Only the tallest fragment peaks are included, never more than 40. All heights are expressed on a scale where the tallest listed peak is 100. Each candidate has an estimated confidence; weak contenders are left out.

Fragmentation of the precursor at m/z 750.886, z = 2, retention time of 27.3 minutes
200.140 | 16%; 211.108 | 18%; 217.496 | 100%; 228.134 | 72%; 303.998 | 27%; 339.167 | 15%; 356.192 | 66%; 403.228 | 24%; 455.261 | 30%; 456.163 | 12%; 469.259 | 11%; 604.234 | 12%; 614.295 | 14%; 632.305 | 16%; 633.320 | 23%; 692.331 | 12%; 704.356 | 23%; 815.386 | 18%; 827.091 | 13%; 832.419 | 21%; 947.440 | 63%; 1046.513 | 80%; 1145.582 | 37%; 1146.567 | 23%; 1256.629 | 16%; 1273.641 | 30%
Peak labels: 403.23 [y4], 633.32 [y6], 704.36 [y7], 832.42 [y8], 947.44 [y9], 1046.51 [y10], 1145.58 [y11], 1273.64 [y12], 228.13 [b2], 356.19 [b3], 455.26 [b4], 815.39 [y8-NH3], 211.11 [b2-NH3], 339.17 [b3-NH3], 200.14 [a2]
Top candidate: VQQVVDQATEAGQK - confident, 99%
Mods: none | Chemical formula: C62H105N19O24 | Bond coverage: 8 of 13 | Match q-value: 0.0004 | Source protein: Adiposis regulatory factor (ADIRF, A0ABI0NN42) | Residues: 28-41 | Organism: Bos taurus | Neutral mass: 1499.757 Da | Cleavage: one end was not made by the enzyme | Stretches of unproven order: V1-Q2, T9-E10, A11-K14

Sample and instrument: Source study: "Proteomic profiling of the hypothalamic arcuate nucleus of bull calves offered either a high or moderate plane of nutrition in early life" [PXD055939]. Species: Bos taurus. Protein cleavage by trypsin. Data were collected with HCD fragmentation on Q Exactive HF.